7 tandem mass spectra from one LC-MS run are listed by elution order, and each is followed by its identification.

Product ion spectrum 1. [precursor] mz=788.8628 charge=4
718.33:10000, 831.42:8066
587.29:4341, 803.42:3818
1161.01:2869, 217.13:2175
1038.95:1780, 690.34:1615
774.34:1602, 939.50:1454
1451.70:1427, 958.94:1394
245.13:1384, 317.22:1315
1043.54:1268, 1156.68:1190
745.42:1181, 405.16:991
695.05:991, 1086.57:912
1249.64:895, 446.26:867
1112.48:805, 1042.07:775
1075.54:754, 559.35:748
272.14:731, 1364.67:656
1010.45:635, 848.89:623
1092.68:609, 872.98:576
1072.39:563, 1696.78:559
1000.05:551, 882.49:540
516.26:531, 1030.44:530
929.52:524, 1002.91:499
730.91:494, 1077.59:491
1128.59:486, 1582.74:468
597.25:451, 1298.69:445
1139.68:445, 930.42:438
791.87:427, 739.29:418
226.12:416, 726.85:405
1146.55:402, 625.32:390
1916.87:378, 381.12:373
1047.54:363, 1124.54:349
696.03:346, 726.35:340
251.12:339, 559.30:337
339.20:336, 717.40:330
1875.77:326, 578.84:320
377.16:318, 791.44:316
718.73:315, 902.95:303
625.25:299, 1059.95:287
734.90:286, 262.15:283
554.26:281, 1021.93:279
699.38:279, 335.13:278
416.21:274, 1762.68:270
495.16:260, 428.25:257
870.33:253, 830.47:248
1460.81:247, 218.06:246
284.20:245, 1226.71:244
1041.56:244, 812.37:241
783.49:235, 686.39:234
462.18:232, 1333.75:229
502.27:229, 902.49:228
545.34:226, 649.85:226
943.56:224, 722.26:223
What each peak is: 317.22 is y3, 446.26 is y4, 559.35 is y5, 745.42 is y6, 882.49 is y7, 939.50 is y8, 1086.57 is y9, 1249.64 is y10, 625.32 is y10++, 1364.67 is y11, 1451.70 is y12, 726.35 is y12++, 1582.74 is y13, 791.87 is y13++, 1696.78 is y14, 848.89 is y14++, 930.42 is y15++, 1916.87 is y16, 958.94 is y16++, 1038.95 is y17++, 1112.48 is y18++, 1161.01 is y19++, 774.34 is y19+++, 272.14 is b2, 516.26 is b4, 587.29 is b5, 718.33 is b6, 831.42 is b7, 416.21 is b7++, 1075.54 is b9, 428.25 is y4-H2O, 1030.44 is y17-NH3++, 559.30 is a5, 690.34 is a6, 803.42 is a7, 1047.54 is a9, 217.13 is internal PF-CO, 218.06 is internal C[Carbamidomethyl]G, 245.13 is internal PF, 335.13 is internal GYN, 381.12 is internal C[Carbamidomethyl]GY, 405.16 is internal PFC[Carbamidomethyl], 462.18 is internal PFC[Carbamidomethyl]G, 495.16 is internal C[Carbamidomethyl]GYN, 625.25 is internal PFC[Carbamidomethyl]GY, 739.29 is internal PFC[Carbamidomethyl]GYN, 726.85 is y12++ M+1
Proposed sequence: RDPFAMLPFC[Carbamidomethyl]GYNMSDYFGHWLELGK via the M+1 peak
Est. probability: 99%
Matched intensity: 74%
Backbone bonds with an ion: 21 of 25
Organism: Cupriavidus necator

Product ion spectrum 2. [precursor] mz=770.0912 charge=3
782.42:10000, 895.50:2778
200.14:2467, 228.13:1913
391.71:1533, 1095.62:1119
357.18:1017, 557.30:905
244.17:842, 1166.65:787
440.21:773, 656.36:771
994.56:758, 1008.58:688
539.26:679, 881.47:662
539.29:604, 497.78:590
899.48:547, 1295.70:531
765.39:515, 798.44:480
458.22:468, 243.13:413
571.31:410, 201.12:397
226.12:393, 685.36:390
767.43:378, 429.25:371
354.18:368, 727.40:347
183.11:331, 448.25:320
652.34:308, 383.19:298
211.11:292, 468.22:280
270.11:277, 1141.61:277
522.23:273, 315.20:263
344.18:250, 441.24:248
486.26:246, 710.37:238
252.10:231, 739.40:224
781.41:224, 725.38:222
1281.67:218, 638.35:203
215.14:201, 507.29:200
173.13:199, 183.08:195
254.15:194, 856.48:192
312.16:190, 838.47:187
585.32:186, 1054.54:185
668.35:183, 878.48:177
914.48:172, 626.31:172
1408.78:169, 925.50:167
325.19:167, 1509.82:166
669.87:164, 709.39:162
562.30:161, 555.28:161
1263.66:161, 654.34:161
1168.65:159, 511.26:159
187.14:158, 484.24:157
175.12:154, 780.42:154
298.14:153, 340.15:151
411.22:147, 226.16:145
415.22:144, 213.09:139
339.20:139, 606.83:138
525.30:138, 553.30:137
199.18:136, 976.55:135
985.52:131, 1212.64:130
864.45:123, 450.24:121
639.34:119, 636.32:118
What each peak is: 244.17 is y2, 315.20 is y3, 429.25 is y4, 685.36 is y6, 782.42 is y7, 391.71 is y7++, 895.50 is y8, 448.25 is y8++, 1008.58 is y9, 1095.62 is y10, 1166.65 is y11, 1295.70 is y12, 1408.78 is y13, 1509.82 is y14, 228.13 is b2, 357.18 is b3, 458.22 is b4, 557.30 is b5, 656.36 is b6, 727.40 is b7, 798.44 is b8, 899.48 is b9, 1141.61 is b11, 1212.64 is b12, 226.16 is y2-H2O, 765.39 is y7-NH3, 383.19 is y7-NH3++, 878.48 is y8-NH3, 211.11 is b2-NH3, 340.15 is b3-NH3, 440.21 is b4-H2O, 539.29 is b5-H2O, 638.35 is b6-H2O, 639.34 is b6-NH3, 709.39 is b7-H2O, 710.37 is b7-NH3, 780.42 is b8-H2O, 781.41 is b8-NH3, 881.47 is b9-H2O, 994.56 is b10-H2O, 1281.67 is b13-H2O, 200.14 is a2, 173.13 is internal TV-CO, 183.11 is internal TV-H2O, 187.14 is internal TL-CO, 201.12 is internal TV, 215.14 is internal TL, 226.12 is internal PQ, 243.13 is internal LE, 339.20 is internal LPQ, 344.18 is internal LET, 354.18 is internal PQQ, 415.22 is internal ATLE, 468.22 is internal PQQN, 539.26 is internal PQQNA
Proposed sequence: NLETVVAATLEASLLPQQNAPK via the M+1 peak
Est. probability: 99%
Matched intensity: 81%
Backbone bonds with an ion: 18 of 21
Organism: Cupriavidus necator

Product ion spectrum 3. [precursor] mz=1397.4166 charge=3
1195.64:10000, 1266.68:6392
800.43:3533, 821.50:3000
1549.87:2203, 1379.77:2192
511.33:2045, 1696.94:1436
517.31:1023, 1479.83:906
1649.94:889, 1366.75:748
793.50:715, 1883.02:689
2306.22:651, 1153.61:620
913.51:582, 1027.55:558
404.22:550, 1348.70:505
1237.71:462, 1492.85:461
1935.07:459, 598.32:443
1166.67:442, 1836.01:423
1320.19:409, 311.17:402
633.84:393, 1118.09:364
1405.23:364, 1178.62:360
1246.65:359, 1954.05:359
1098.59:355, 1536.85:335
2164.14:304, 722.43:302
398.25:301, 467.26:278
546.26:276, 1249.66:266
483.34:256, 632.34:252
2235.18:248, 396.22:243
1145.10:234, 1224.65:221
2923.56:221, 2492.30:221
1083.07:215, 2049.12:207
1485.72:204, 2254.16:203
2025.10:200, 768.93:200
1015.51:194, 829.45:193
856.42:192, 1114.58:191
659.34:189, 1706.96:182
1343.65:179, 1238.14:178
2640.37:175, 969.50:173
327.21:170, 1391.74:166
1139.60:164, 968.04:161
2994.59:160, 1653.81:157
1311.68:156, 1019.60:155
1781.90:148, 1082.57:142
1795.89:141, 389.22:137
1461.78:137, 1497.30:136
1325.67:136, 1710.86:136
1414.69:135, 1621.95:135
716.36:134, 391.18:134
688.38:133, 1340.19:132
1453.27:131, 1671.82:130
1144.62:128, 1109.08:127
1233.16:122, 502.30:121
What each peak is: 404.22 is y3, 517.31 is y4, 632.34 is y5, 800.43 is y7, 913.51 is y8, 1027.55 is y9, 1098.59 is y10, 1195.64 is y11, 598.32 is y11++, 1266.68 is y12, 633.84 is y12++, 1379.77 is y13, 1492.85 is y14, 1549.87 is y15, 1696.94 is y16, 1883.02 is y17, 1954.05 is y18, 2025.10 is y19, 2254.16 is y21, 327.21 is b3, 398.25 is b4, 511.33 is b5, 722.43 is b7, 821.50 is b8, 1019.60 is b10, 1166.67 is b11, 1237.71 is b12, 1366.75 is b13, 1479.83 is b14, 1536.85 is b15, 768.93 is b15++, 1649.94 is b16, 1706.96 is b17, 1836.01 is b18, 1935.07 is b19, 968.04 is b19++, 2049.12 is b20, 2164.14 is b21, 1082.57 is b21++, 2235.18 is b22, 1118.09 is b22++, 2306.22 is b23, 1153.61 is b23++, 2492.30 is b24, 1246.65 is b24++, 1320.19 is b25++, 1348.70 is b26++, 1405.23 is b27++, 1461.78 is b28++, 1497.30 is b29++, 1178.62 is y11-NH3, 1249.66 is y12-NH3, 1109.08 is b22-H2O++, 1145.10 is b23-NH3++, 1238.14 is b24-NH3++, 1311.68 is b25-NH3++, 1340.19 is b26-NH3++, 1453.27 is b28-NH3++, 483.34 is a5, 793.50 is a8, 1621.95 is a16, 311.17 is internal PNV, 391.18 is internal WFG, 396.22 is internal ALPN, 546.26 is internal PTFAE, 659.34 is internal PTFAEL, 1083.07 is b21++ M+1
Proposed sequence: RVAALPNVPTFAELGLGEVNDAAWFGLIAPANLPADIQTR via the M+2 peak
Est. probability: 99%
Matched intensity: 92%
Backbone bonds with an ion: 32 of 39
Organism: Cupriavidus necator

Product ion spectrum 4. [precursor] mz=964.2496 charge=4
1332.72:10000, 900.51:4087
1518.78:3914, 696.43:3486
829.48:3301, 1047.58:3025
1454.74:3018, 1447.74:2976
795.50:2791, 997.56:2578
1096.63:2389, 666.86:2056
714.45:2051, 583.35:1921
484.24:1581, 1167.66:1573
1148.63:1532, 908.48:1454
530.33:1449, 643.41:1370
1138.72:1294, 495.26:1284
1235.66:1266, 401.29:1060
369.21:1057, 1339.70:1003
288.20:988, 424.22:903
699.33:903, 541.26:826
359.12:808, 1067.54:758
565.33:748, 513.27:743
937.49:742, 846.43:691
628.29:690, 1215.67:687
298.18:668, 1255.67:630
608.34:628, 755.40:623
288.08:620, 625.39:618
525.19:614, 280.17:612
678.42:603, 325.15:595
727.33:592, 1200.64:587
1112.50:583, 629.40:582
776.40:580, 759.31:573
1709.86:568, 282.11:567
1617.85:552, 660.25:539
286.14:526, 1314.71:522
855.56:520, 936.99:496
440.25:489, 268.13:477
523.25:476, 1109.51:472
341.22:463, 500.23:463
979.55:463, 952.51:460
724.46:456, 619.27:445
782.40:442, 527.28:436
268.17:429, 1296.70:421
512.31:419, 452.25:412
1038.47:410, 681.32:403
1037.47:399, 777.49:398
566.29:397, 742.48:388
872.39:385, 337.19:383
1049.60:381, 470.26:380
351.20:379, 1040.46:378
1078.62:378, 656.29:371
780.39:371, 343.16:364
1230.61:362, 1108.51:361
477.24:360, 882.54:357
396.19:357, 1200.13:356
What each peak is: 288.20 is y2, 401.29 is y3, 530.33 is y4, 643.41 is y5, 714.45 is y6, 829.48 is y7, 900.51 is y8, 1047.58 is y9, 1148.63 is y10, 1235.66 is y11, 1332.72 is y12, 666.86 is y12++, 1447.74 is y13, 1518.78 is y14, 1617.85 is y15, 908.48 is y17++, 936.99 is y18++, 1200.13 is y24++, 268.17 is b3, 369.21 is b4, 470.26 is b5, 583.35 is b6, 696.43 is b7, 795.50 is b8, 997.56 is b10, 1096.63 is b11, 1167.66 is b12, 1339.70 is b14, 1454.74 is b15, 1709.86 is b18, 1314.71 is y12-H2O, 351.20 is b4-H2O, 452.25 is b5-H2O, 565.33 is b6-H2O, 678.42 is b7-H2O, 777.49 is b8-H2O, 979.55 is b10-H2O, 1078.62 is b11-H2O, 341.22 is a4, 280.17 is internal PVT-H2O, 286.14 is internal DVA, 288.08 is internal GDD, 298.18 is internal PVT, 343.16 is internal DVAG, 359.12 is internal AGDD, 440.25 is internal PSAIA, 484.24 is internal PTVAD, 512.31 is internal PVTTL, 527.28 is internal PSAIAS, 619.27 is internal PSTFAD, 625.39 is internal PVTTLI, 937.49 is y18++ M+1, 1200.64 is y24++ M+1
Proposed sequence: APVTTLIVSDVAGDDPSAIASGPTVADPSTFADALEILR via the M+1 peak
Est. probability: 99%
Matched intensity: 75%
Backbone bonds with an ion: 28 of 38
Organism: Cupriavidus necator

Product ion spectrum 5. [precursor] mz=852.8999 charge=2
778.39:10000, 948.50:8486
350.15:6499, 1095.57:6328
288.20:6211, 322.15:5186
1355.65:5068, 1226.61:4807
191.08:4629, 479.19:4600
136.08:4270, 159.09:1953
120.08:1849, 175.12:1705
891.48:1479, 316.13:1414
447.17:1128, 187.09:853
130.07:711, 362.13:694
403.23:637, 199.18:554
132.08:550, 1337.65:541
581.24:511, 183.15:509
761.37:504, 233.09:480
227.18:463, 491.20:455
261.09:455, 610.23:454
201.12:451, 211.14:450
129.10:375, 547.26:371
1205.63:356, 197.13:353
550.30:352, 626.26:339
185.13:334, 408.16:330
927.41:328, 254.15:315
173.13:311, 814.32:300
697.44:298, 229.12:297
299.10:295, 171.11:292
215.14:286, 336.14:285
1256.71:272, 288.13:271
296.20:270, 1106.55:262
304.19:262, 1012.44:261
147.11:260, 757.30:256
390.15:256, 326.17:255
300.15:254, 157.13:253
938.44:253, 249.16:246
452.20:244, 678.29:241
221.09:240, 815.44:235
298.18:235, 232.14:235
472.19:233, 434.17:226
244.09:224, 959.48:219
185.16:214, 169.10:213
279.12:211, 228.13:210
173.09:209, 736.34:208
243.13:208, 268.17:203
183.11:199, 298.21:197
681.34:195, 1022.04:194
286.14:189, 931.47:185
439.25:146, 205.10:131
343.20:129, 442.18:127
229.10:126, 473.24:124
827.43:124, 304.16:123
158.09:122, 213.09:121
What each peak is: 175.12 is y1, 288.20 is y2, 403.23 is y3, 550.30 is y4, 681.34 is y5, 778.39 is y6, 891.48 is y7, 948.50 is y8, 1095.57 is y9, 1226.61 is y10, 1355.65 is y11, 350.15 is b2, 479.19 is b3, 610.23 is b4, 757.30 is b5, 814.32 is b6, 927.41 is b7, 158.09 is y1-NH3, 761.37 is y6-NH3, 931.47 is y8-NH3, 1337.65 is y11-H2O, 322.15 is a2, 171.11 is internal GL, 183.15 is internal LP-CO, 201.12 is internal DL-CO, 205.10 is internal FG, 211.14 is internal LP, 229.10 is internal PM, 229.12 is internal DL, 233.09 is internal EM-CO, 261.09 is internal EM, 268.17 is internal GLP, 279.12 is internal MF, 288.13 is internal WE-CO, 316.13 is internal WE, 336.14 is internal MFG, 390.15 is internal EMF-H2O, 408.16 is internal EMF, 447.17 is internal WEM, 491.20 is internal PMFD, 120.08 is F immonium, 136.08 is Y immonium, 159.09 is W immonium
Proposed sequence: YWEMFGLPMFDLR
Est. probability: 99%
Matched intensity: 79%
Backbone bonds with an ion: 11 of 12

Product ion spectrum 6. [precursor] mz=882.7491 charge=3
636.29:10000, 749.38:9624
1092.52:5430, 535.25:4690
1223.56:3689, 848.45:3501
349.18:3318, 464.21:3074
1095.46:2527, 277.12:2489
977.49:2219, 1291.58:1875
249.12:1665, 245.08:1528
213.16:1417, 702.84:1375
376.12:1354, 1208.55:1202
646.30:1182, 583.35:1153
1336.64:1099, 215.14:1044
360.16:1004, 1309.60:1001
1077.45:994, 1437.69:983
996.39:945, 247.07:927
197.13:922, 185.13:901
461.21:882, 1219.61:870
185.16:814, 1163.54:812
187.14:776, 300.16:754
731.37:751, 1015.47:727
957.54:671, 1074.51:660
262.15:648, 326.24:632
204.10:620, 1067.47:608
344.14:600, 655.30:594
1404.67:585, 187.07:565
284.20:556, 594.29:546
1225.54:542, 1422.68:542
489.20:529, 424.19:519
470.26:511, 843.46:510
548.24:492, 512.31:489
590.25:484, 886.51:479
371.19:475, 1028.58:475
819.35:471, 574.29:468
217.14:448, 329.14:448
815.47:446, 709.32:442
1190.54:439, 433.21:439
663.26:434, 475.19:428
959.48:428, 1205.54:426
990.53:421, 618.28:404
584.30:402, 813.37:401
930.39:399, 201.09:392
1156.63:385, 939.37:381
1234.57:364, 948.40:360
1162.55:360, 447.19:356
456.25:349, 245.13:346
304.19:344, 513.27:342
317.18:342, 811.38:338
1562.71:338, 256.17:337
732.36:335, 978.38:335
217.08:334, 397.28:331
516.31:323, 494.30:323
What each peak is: 262.15 is y2, 349.18 is y3, 464.21 is y4, 535.25 is y5, 636.29 is y6, 749.38 is y7, 848.45 is y8, 977.49 is y9, 1092.52 is y10, 1223.56 is y11, 1336.64 is y12, 1437.69 is y13, 277.12 is b2, 424.19 is b3, 594.29 is b5, 709.32 is b6, 939.37 is b8, 996.39 is b9, 1095.46 is b10, 1208.55 is b11, 1309.60 is b12, 1422.68 is b13, 447.19 is y4-NH3, 618.28 is y6-H2O, 731.37 is y7-H2O, 959.48 is y9-H2O, 1074.51 is y10-H2O, 1205.54 is y11-H2O, 978.38 is b9-H2O, 1077.45 is b10-H2O, 1190.54 is b11-H2O, 1291.58 is b12-H2O, 1404.67 is b13-H2O, 249.12 is a2, 1067.47 is a10, 185.16 is internal VL-CO, 187.07 is internal AD, 187.14 is internal LT-CO, 197.13 is internal LT-H2O, 213.16 is internal VL, 215.14 is internal LT, 217.08 is internal DE-CO, 217.14 is internal LM-CO, 245.08 is internal DE, 245.13 is internal LM, 247.07 is internal MD, 344.14 is internal LDD, 360.16 is internal LMD, 376.12 is internal MDE, 433.21 is internal FGLD, 461.21 is internal TLMD, 475.19 is internal MDEV, 489.20 is internal LMDE
Proposed sequence: FEFGLDDN[Deamidated]GVLTLMDEVLTADSSR via the M+1 peak
Est. probability: 90%
Matched intensity: 77%
Backbone bonds with an ion: 19 of 23
Organism: Cupriavidus necator

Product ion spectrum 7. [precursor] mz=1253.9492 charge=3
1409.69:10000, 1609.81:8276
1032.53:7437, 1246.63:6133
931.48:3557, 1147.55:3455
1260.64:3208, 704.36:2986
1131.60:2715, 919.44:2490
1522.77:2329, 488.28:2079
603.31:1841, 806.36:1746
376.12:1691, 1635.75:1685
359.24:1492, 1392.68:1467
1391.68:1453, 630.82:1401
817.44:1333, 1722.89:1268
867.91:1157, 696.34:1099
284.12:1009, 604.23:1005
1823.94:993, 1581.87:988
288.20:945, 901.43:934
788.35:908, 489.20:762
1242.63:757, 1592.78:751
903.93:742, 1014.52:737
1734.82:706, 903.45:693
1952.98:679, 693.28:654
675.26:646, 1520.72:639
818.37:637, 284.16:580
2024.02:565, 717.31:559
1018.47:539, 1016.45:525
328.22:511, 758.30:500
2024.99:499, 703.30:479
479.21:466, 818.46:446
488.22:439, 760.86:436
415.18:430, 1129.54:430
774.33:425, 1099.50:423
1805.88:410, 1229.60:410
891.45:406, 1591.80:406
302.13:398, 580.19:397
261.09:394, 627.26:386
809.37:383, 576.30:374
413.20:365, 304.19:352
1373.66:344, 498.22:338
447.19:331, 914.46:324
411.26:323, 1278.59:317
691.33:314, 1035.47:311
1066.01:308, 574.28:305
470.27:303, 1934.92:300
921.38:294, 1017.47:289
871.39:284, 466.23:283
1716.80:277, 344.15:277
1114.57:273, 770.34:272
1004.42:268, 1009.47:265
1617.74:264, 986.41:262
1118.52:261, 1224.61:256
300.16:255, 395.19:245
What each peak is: 288.20 is y2, 359.24 is y3, 488.28 is y4, 603.31 is y5, 704.36 is y6, 817.44 is y7, 931.48 is y8, 1131.60 is y10, 1246.63 is y11, 1409.69 is y12, 1522.77 is y13, 1609.81 is y14, 1722.89 is y15, 1823.94 is y16, 1952.98 is y17, 2024.02 is y18, 328.22 is b3, 576.30 is b5, 691.33 is b6, 806.36 is b7, 919.44 is b8, 1032.53 is b9, 1147.55 is b10, 1260.64 is b11, 1391.68 is b12, 1520.72 is b13, 1635.75 is b14, 1734.82 is b15, 470.27 is y4-H2O, 914.46 is y8-NH3, 1114.57 is y10-NH3, 1229.60 is y11-NH3, 696.34 is y12-H2O++, 1592.78 is y14-NH3, 411.26 is b4-H2O, 788.35 is b7-H2O, 901.43 is b8-H2O, 1014.52 is b9-H2O, 1129.54 is b10-H2O, 1242.63 is b11-H2O, 1373.66 is b12-H2O, 1617.74 is b14-H2O, 1716.80 is b15-H2O, 891.45 is a8, 261.09 is internal ME, 284.12 is internal AET-H2O, 300.16 is internal VAE, 302.13 is internal AET, 344.15 is internal DDI, 376.12 is internal MED, 415.18 is internal EDVA, 479.21 is internal SLYD, 489.20 is internal DLME, 1392.68 is b12 M+1
Proposed sequence: LITTM[Oxidation]DDILDLMEDVAETISLYDVTNLTDEALR via the M+2 peak
Est. probability: 99%
Matched intensity: 80%
Backbone bonds with an ion: 27 of 32
Organism: Cupriavidus necator

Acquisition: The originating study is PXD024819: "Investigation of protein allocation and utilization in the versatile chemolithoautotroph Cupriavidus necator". The specimen is from Cupriavidus necator H16. Sample conditions: strain: H16 (DSM 428); genome: GCA_000009285.2; material: whole cells; setting: chemostat steady state; medium: minimal medium, ammonium limitation (fructose carbon source); dilution rate: 0.25 per hour. Digest: trypsin. The measurements used Q Exactive HF as the mass spectrometer and HCD for fragmentation.